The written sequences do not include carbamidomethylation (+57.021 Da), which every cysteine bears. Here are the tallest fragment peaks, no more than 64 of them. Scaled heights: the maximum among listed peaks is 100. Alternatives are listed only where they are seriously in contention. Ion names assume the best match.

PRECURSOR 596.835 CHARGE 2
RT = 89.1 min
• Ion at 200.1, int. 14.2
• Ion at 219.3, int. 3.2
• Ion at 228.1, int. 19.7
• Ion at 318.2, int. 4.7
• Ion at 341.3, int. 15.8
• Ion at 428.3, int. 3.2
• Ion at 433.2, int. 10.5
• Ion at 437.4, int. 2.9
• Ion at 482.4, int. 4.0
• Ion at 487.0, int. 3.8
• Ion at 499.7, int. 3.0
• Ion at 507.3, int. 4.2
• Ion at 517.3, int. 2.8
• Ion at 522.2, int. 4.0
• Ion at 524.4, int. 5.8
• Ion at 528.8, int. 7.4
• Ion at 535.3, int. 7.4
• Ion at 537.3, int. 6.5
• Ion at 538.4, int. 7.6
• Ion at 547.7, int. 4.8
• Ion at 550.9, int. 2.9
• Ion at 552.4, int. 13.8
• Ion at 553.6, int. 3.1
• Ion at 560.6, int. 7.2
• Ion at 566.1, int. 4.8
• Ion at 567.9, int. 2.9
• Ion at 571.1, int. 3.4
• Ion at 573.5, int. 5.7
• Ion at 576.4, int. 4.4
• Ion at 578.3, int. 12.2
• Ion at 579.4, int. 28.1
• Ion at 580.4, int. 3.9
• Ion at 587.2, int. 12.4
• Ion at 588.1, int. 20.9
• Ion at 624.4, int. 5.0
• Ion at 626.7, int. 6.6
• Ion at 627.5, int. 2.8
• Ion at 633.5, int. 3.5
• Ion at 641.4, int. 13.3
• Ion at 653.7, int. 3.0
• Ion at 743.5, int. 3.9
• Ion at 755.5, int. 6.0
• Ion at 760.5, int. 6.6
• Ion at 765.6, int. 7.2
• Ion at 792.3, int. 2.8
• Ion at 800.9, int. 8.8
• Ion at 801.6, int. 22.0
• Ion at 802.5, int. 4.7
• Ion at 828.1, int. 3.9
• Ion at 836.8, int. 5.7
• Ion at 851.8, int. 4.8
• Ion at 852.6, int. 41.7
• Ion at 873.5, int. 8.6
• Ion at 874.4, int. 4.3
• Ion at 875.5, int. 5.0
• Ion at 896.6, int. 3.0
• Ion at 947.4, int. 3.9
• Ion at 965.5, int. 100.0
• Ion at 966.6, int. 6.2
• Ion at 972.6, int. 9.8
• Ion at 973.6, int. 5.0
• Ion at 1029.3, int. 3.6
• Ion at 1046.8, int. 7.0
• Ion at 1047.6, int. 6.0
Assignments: [(552.4, "y(5)"), (765.6, "y(7)"), (852.6, "y(8)"), (965.5, "y(9)"), (228.1, "b(2)"), (341.3, "b(3)"), (428.3, "b(4)"), (641.4, "b(6)"), (535.3, "y(5)-NH3"), (633.5, "y(6)-H2O"), (524.4, "b(5)-H2O"), (624.4, "b(6)-NH3"), (200.1, "a(2)"), (588.1, "prec-H2O²⁺"), (553.6, "y(5) isotope"), (966.6, "y(9) isotope")]
Hits:
* NIISNVLDGNK[Label:13C(6)] - low
Measured neutral mass: 1191.655 Da

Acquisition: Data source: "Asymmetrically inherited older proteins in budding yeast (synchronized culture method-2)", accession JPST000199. organism=Saccharomyces cerevisiae. The sample: run type: fraction series; material: daughter cells; time: one synchronized cell cycle from virgin G1 cells; fraction: 8. The protease used was trypsin. The instrument in this experiment was LTQ Orbitrap. Fragment m/z values are accurate only to about 0.5.